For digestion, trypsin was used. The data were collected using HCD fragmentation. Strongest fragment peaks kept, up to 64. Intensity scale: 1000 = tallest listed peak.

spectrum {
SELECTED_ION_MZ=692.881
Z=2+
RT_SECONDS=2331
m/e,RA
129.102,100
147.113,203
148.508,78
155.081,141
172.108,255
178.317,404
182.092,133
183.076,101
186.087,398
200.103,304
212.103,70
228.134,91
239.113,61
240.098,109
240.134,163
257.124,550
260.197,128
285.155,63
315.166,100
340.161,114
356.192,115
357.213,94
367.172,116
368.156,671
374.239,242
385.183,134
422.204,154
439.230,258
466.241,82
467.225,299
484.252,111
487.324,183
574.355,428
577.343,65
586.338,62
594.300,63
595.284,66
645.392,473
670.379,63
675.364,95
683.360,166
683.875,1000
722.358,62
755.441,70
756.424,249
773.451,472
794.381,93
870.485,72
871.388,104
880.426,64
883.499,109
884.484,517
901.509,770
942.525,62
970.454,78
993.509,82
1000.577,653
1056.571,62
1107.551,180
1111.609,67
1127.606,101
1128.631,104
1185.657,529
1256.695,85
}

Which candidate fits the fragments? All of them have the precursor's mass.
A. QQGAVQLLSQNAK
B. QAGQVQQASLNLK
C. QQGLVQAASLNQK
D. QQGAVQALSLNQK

B, that is, QAGQVQQASLNLK.

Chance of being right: 99%
Fragment assignments:
147.113	y_1
260.197	y_2
374.239	y_3
487.324	y_4
574.355	y_5
645.392	y_6
773.451	y_7
901.509	y_8
1000.577	y_9
1128.631	y_10
1185.657	y_11
1256.695	y_12
200.103	b_2
257.124	b_3
385.183	b_4
484.252	b_5
129.102	y_1-H2O
357.213	y_3-NH3
755.441	y_7-H2O
756.424	y_7-NH3
883.499	y_8-H2O
884.484	y_8-NH3
1111.609	y_10-NH3
182.092	b_2-H2O
183.076	b_2-NH3
239.113	b_3-H2O
240.098	b_3-NH3
367.172	b_4-H2O
368.156	b_4-NH3
466.241	b_5-H2O
467.225	b_5-NH3
594.300	b_6-H2O
595.284	b_6-NH3
722.358	b_7-H2O
794.381	b_8-NH3
880.426	b_9-H2O
993.509	b_10-H2O
1107.551	b_11-H2O
172.108	a_2
683.875	precursor-H2O 2+
186.087	internal GQ
228.134	internal QV
285.155	internal GQV
315.166	internal SLN
356.192	internal QVQ